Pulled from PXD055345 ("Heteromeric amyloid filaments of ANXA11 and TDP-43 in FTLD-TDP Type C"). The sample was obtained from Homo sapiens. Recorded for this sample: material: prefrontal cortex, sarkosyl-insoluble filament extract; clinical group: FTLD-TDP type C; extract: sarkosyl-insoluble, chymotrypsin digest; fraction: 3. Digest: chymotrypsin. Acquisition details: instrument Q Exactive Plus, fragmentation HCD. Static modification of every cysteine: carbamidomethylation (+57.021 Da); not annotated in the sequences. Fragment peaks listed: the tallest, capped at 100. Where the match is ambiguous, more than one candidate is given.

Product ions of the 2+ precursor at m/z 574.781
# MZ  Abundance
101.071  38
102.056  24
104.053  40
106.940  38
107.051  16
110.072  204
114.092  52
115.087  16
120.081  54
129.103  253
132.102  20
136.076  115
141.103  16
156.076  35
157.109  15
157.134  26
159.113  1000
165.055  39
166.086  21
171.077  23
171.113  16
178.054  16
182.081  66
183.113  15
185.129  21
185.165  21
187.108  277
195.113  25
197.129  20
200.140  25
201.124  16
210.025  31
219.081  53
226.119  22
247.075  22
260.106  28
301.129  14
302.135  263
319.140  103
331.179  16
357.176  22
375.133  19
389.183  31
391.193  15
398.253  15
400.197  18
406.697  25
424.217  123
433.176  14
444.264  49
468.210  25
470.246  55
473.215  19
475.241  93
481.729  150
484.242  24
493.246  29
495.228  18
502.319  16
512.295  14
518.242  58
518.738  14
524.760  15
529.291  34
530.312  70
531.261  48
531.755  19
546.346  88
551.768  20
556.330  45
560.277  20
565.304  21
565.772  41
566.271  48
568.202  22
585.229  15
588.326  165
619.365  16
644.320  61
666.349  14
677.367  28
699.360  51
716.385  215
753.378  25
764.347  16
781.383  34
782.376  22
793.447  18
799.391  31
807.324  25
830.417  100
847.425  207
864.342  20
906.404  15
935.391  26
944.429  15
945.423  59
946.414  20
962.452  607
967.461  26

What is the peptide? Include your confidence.
SVDMQLRHY, probability 0.99

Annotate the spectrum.
159.113: a_2
962.452: y_7
187.108: b_2
302.135: b_3
716.385: y_5
847.425: y_6
110.072: imm H
588.326: y_4
481.729: y_7²⁺
424.217: y_6²⁺
136.076: imm Y
319.140: y_2
830.417: b_7
475.241: y_3
182.081: y_1
945.423: y_7-NH3
219.081: internal DM-CO
699.360: y_5-NH3
531.261: y_8²⁺
566.271: prec-NH3²⁺
565.772: prec-H2O²⁺
104.053: imm M
101.071: imm Q
529.291: internal MQLR
260.106: internal MQ
484.242: b_8²⁺
247.075: internal DM
375.133: internal DMQ
473.215: y_7-NH3²⁺
398.253: internal QLR
433.176: b_4
301.129: y_2-H2O

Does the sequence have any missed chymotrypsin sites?
Total missed: 1 (after L6).

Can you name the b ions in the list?
b2, b3, b4, b7 and b8.